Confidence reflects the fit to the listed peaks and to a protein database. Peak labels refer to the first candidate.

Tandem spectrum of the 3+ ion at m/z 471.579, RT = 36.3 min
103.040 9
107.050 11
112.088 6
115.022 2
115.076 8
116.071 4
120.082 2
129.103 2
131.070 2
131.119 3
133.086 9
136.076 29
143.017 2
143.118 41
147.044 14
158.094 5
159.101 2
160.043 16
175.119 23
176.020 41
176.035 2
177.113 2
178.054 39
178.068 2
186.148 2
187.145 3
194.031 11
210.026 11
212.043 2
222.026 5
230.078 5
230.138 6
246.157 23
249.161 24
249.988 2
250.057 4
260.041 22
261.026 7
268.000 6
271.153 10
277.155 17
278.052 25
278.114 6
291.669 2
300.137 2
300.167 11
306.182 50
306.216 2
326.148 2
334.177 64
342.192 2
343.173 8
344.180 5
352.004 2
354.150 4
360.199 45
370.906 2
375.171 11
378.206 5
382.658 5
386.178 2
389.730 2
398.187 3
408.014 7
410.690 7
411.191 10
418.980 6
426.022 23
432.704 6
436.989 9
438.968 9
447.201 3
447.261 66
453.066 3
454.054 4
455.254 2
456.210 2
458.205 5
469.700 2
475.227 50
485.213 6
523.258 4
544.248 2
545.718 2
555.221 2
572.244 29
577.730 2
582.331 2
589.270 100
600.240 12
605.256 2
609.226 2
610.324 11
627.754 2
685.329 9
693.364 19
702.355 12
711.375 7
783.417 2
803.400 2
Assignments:
175.12,y1
246.16,y2
360.20,y3
475.23,y4
589.27,y5
702.36,y6
803.40,y7
334.18,b2
447.26,b3
610.32,b4
711.38,b5
158.09,y1-NH3
343.17,y3-NH3
458.21,y4-NH3
572.24,y5-NH3
685.33,y6-NH3
693.36,b5-H2O
143.12,a1
306.18,a2
582.33,a4
230.08,internal ND
249.16,internal YL-CO
277.16,internal YL
112.09,imm R-NH3
136.08,imm Y
Match: [Carbamidomethyl]-IYLYTLNDNAR (confidence 0.75)
Measured neutral mass: 1411.715 Da

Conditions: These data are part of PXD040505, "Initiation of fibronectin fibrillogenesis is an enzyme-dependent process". The biological material was derived from Homo sapiens. The proteins were cleaved with trypsin. Tandem mass spectra were obtained by HCD.